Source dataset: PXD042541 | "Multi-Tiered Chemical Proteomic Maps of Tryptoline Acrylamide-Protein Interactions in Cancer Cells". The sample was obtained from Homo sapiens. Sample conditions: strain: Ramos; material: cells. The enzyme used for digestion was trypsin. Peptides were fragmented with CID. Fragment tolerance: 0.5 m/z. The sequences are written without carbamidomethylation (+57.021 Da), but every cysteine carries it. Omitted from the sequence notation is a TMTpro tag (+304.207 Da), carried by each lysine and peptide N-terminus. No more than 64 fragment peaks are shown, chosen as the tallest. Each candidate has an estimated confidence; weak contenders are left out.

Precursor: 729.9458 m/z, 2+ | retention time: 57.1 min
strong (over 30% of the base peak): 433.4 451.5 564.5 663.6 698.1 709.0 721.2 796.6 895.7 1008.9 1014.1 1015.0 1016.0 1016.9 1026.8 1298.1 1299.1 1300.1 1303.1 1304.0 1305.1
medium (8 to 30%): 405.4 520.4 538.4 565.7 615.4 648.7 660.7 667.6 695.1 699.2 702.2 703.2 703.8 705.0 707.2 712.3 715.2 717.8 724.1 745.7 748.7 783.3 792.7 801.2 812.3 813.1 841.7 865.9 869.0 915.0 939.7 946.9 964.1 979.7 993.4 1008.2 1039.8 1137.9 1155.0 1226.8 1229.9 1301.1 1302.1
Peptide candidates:
- QSFEVLK | 0.99
Calculated monoisotopic mass: 1457.8739 Da
Explained intensity: 32%
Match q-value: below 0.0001
Measured neutral mass: 1457.877 Da
Order taken from the database: none
What each peak is: y1 (451.5); y6 (1026.8); y2 (564.5); b5 (895.7); b1 (433.4); p-H2O(2+) (721.2); b4 (796.6); y3 (663.6); y4 (792.7); y5 (939.7); b3 (667.6); y2 13C (565.7); b2 (520.4); a1 (405.4)